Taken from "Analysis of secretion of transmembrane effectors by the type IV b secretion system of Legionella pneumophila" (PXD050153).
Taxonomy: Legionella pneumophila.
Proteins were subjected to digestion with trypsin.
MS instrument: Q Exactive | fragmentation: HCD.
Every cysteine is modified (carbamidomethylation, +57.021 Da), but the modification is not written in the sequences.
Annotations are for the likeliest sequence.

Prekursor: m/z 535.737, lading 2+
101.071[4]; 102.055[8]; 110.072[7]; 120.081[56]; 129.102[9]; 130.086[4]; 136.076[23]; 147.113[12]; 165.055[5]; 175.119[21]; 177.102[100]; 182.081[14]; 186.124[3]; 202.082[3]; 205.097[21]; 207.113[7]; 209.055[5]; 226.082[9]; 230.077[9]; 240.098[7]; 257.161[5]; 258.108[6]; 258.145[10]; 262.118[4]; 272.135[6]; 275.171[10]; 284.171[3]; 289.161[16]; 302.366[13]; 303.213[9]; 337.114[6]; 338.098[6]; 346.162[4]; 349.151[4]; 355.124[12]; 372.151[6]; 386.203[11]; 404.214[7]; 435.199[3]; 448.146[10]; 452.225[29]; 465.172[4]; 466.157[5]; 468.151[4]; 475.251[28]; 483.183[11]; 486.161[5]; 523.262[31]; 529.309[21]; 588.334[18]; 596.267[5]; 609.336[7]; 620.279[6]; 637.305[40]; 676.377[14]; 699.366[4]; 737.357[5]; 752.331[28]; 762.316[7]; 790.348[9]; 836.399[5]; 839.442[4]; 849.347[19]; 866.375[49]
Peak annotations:
y1 +R	175.119
y2 +N	289.161
y3 +Y	452.225
y4 +A	523.262
y5 +N	637.305
y6 +D	752.331
y7 +N	866.375
b2 +GF	205.097
y2-NH3	272.135
y3-NH3	435.199
y5-NH3	620.279
y7-NH3	849.347
a2	177.102
internal-ND-CO	202.082
internal-ND	230.077
internal-FN	262.118
internal-NAY	349.151
immonium F	120.081
immonium Y	136.076
ID: GFNDNAYNR
Assignment confidence: 99%
PTMs: none
Molecular formula: C45H63N15O16
Bonds covered: 7 of 8
Neutral mass: 1069.459 Da